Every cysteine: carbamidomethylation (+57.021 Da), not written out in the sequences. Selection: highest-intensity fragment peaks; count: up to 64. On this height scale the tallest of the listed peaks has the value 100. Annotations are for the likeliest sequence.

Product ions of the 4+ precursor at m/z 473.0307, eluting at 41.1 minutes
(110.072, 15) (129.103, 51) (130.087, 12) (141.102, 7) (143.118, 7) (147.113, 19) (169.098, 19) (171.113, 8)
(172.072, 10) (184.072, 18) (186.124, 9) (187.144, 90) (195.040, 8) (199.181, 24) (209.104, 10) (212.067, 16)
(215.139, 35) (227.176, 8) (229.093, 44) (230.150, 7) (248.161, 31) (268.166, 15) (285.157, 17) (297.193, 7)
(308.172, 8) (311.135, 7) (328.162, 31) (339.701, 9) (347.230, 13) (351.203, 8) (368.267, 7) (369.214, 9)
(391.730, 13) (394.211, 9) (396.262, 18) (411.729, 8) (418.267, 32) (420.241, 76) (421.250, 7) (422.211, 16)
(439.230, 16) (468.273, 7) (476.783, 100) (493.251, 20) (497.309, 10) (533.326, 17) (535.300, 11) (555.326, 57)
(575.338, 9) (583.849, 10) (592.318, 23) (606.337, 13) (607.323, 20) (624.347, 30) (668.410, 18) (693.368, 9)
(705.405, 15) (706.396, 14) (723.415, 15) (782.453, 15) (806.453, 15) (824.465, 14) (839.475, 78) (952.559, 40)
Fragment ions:
* 110.072 = Imm-H
* 129.103 = y1-H2O
* 130.087 = y1-NH3
* 141.102 = int PA-CO
* 143.118 = int AV-CO
* 147.113 = y1
* 169.098 = int PA
* 171.113 = int AV
* 172.072 = int GN
* 187.144 = int TL-CO
* 199.181 = int LL-CO
* 209.104 = int HA
* 212.067 = b2-NH3
* 215.139 = int TL
* 227.176 = int LL
* 229.093 = b2
* 230.150 = y2-H2O
* 248.161 = y2
* 268.166 = int PAV
* 285.157 = int LGN
* 297.193 = int KPA
* 308.172 = int HAV
* 311.135 = b3-NH3
* 328.162 = b3
* 347.230 = y3
* 369.214 = int PAVT
* 391.730 = y7(2+)
* 396.262 = int VKPA
* 411.729 = y8-NH3(2+)
* 418.267 = y4
* 420.241 = y8(2+)
* 439.230 = b4-NH3
* 468.273 = y9-NH3(2+)
* 476.783 = y9(2+)
* 533.326 = y10(2+)
* 535.300 = b5-H2O
* 555.326 = y5
* 575.338 = y11-NH3(2+)
* 583.849 = y11(2+)
* 606.337 = b6-H2O
* 607.323 = b6-NH3
* 624.347 = b6
* 668.410 = y6
* 705.405 = b7-H2O
* 706.396 = b7-NH3
* 723.415 = b7
* 782.453 = y7
* 806.453 = b8-H2O
* 824.465 = b8
* 839.475 = y8
* 952.559 = y9
Putative peptide: NNVKPAVTLLGNIHAVTK
ID confidence: 0.99
Molecular formula: C84H145N25O24 | Intensity explained: 89% | Order not fixed by the main ion series: K4-A6

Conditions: This sample is of Homo sapiens origin. The peptide ions were fragmented by HCD.